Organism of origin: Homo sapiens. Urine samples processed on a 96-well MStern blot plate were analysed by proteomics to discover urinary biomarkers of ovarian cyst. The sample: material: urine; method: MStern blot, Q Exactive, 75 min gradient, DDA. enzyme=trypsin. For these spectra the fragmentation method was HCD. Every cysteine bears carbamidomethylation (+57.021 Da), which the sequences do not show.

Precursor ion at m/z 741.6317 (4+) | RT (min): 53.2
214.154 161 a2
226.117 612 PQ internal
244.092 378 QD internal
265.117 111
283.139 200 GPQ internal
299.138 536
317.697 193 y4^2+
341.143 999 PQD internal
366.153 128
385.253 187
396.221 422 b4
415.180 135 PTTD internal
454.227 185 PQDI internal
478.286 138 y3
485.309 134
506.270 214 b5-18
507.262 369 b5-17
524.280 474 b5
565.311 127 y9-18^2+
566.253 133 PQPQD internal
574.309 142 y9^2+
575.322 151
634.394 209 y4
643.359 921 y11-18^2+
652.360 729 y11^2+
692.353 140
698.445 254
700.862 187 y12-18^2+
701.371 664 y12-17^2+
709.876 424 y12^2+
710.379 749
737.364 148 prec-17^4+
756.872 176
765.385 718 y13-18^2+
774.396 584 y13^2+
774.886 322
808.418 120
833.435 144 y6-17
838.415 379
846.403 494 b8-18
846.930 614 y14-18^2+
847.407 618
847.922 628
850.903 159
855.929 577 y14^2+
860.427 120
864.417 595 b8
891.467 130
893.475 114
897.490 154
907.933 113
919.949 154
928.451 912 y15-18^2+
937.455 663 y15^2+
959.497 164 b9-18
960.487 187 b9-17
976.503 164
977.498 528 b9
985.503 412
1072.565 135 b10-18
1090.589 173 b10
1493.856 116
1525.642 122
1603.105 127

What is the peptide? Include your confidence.
QLGPQPQDIIYYEDGVVPTTDRRFR
Probability correct: 99%

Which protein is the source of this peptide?
T-cell antigen CD7 (CD7, P09564), residues 61 to 85.

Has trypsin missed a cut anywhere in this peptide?
The count is 2, after R22 and R23.

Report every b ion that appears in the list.
b4, b5, b8, b9 and b10.

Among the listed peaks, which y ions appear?
y3, y4, y9, y11, y12, y13, y14 and y15.